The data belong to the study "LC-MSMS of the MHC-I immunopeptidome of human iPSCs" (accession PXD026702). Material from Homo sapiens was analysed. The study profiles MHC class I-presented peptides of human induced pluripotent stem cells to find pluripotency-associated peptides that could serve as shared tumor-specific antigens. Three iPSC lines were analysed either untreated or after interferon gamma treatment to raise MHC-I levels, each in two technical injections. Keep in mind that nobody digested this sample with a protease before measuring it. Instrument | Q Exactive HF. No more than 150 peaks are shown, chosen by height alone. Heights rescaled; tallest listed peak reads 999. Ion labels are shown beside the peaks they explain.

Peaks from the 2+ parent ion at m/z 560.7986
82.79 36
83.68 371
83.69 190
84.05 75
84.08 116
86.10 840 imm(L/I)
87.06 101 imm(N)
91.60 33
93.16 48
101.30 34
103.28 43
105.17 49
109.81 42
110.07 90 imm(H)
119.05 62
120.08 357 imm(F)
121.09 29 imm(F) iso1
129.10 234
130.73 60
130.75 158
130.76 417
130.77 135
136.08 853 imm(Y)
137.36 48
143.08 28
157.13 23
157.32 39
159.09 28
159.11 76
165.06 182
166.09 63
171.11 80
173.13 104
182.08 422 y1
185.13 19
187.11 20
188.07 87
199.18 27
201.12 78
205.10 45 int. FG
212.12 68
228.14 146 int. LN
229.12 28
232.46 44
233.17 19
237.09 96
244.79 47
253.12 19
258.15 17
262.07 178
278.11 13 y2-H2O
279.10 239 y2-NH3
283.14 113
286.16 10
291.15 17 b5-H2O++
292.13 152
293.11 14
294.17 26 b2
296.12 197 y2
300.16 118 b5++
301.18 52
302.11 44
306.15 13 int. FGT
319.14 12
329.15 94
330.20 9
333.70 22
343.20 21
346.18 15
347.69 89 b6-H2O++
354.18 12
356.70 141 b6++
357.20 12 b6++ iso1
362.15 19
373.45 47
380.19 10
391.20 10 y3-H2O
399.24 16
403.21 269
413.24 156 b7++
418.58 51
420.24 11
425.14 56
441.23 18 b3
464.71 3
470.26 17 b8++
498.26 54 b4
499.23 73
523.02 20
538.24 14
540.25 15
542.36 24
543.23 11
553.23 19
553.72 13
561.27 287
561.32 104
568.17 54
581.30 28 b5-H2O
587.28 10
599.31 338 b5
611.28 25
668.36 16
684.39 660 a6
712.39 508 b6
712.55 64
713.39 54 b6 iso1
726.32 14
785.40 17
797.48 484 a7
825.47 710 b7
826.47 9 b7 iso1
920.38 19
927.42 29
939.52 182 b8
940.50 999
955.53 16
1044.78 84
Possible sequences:
1. RHFGTILNY [99%]
Molecular formula: C52H77N15O13
Calculated mass: 1119.5825 Da
Intensity explained: 52%
Protein: BTB/POZ domain-containing adapter for CUL3-mediated RhoA degradation protein 1 (KCTD13, Q8WZ19)
Residues: 91-99
Species: Homo sapiens
Measured neutral mass: 1119.583 Da